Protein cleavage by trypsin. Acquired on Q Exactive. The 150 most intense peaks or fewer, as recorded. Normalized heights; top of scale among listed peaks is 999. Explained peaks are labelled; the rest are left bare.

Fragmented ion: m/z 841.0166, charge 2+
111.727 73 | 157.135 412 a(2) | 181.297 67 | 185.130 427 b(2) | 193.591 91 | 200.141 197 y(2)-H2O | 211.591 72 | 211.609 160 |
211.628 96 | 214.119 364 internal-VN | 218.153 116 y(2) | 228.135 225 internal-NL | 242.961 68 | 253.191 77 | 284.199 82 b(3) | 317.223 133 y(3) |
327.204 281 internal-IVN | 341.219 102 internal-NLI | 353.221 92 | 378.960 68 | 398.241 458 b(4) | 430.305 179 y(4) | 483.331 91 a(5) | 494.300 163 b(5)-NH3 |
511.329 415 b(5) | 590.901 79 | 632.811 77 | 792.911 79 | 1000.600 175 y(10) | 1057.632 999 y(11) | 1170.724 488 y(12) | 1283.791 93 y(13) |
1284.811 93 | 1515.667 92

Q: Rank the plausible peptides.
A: AIVNLIGN[Deamidated]GIATIIVAK
Match probability: 85%

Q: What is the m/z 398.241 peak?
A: Identity of m/z 398.241: b(4) - the first 4 residues (AIVN), charge 1+.